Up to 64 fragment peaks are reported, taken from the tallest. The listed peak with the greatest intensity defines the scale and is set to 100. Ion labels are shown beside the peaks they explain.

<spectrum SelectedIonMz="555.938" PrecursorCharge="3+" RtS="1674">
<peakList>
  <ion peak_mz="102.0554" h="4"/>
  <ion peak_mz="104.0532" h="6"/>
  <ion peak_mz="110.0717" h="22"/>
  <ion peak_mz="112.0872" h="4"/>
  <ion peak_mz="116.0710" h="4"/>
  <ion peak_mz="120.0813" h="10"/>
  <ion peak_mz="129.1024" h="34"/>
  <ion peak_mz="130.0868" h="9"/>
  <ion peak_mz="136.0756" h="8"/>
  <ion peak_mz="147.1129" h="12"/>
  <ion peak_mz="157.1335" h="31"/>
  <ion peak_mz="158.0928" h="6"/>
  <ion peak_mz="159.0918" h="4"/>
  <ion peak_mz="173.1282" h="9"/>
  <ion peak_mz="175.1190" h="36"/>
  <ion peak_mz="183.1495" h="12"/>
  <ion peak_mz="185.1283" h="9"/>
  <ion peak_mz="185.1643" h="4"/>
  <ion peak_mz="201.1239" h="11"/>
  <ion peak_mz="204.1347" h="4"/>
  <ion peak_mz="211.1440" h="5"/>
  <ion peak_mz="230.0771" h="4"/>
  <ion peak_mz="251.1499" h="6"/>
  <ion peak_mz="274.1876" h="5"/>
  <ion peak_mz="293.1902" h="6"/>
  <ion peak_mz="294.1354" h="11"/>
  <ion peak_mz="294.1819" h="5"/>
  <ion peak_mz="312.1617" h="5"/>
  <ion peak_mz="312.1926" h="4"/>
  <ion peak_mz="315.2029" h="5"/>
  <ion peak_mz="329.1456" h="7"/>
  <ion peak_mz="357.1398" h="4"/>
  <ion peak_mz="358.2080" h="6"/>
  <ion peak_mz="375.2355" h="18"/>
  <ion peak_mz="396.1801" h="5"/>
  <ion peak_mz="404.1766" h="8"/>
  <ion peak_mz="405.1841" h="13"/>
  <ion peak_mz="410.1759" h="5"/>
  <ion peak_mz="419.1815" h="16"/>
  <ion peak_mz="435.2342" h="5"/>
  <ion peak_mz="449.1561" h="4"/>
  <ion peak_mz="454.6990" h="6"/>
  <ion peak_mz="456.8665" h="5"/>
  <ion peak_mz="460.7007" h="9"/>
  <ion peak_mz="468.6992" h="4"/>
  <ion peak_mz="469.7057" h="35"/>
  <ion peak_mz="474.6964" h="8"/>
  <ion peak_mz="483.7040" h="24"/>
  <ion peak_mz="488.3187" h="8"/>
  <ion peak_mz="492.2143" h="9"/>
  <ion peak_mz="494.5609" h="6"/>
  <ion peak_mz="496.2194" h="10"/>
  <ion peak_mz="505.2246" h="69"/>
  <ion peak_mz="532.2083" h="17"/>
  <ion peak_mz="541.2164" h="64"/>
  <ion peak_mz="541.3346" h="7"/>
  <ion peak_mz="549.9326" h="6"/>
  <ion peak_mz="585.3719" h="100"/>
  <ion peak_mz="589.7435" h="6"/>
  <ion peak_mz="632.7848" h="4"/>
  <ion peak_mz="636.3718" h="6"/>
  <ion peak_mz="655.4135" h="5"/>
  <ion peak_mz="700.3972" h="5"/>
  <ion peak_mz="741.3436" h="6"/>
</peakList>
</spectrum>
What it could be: none found
Precursor neutral mass: 1664.792 Da

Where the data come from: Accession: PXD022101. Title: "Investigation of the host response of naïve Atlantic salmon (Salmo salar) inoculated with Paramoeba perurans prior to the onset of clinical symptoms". The sample was prepared from Salmo salar. Experimental condition: material: blood serum. For digestion, trypsin was used. Which instrument and fragmentation? Q Exactive and HCD.